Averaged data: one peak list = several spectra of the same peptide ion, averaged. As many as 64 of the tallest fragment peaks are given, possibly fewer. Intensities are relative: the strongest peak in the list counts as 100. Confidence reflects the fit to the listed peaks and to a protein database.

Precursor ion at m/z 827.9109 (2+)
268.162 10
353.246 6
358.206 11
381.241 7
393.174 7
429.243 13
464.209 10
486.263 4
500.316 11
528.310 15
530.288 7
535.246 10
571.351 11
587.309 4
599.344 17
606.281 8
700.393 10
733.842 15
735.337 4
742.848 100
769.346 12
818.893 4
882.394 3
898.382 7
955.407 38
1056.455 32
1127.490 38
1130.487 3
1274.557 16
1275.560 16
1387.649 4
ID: GLPLFATGEYAAAMDK [very strong]
Chemical formula: C75H115N17O23S
Theoretical neutral mass: 1653.8072 Da
Bonds covered: 12 of 15
Order not fixed by the main ion series: G1-L2, M14-K16
Fragment assignments:
* 268.162 = b3
* 353.246 = a4
* 358.206 = internal PLF
* 381.241 = b4
* 393.174 = y3
* 429.243 = internal PLFA
* 464.209 = y4
* 500.316 = a5
* 528.310 = b5
* 530.288 = internal PLFAT
* 535.246 = y5
* 571.351 = a6
* 587.309 = internal PLFATG
* 599.344 = b6
* 606.281 = y6
* 700.393 = b7
* 733.842 = y14-18(2+)
* 742.848 = y14(2+)
* 769.346 = y7
* 818.893 = p-18(2+)
* 898.382 = y8
* 955.407 = y9
* 1056.455 = y10
* 1127.490 = y11
* 1274.557 = y12
* 1275.560 = y12 M+1
* 1387.649 = y13

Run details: The sample originates from Zea mays. Fragmentation: CID.